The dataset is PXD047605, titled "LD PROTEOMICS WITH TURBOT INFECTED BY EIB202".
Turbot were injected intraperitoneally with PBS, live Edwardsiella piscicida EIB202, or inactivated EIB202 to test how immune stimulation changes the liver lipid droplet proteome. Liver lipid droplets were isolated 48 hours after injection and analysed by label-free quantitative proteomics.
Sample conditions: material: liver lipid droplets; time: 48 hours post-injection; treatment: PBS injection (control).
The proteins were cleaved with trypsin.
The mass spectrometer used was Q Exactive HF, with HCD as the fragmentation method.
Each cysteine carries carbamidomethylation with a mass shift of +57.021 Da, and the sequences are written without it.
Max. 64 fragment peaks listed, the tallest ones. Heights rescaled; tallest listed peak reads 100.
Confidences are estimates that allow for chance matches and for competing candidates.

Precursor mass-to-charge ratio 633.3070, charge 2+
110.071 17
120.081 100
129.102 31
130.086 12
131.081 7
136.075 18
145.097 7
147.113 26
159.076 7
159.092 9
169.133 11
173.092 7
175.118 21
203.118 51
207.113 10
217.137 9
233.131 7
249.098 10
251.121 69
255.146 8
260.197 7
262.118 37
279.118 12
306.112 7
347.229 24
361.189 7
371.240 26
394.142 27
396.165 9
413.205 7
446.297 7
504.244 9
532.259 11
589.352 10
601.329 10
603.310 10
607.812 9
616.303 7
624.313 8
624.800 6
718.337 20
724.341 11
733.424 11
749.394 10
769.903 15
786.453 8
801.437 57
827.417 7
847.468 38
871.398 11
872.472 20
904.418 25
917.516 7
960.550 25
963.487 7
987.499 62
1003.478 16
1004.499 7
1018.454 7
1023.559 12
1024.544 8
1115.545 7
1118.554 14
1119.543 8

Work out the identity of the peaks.
120.081 F immonium
129.102 y1-H2O
130.086 y1-NH3
147.113 y1
251.121 a2
279.118 b2
394.142 b3
413.205 PDSL internal
589.352 y5
624.800 precursor-NH3(2+)
801.437 y7
872.472 y8
987.499 y9

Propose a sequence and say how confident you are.
FMDAPDSLIEK
Estimated confidence: almost certain
Could also be: nothing close

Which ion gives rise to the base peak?
m/z: 120.081 | Ion: F immonium | Description: the immonium ion of phenylalanine

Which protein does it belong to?
Synenkephalin (F2P81_001138, A0A6A4TQH0), residues 406 to 416; number of other genes with the same peptide: 2.

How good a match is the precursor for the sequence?
The computed m/z is 633.3077; the error is therefore -1.2 ppm.

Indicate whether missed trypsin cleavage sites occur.
There are none.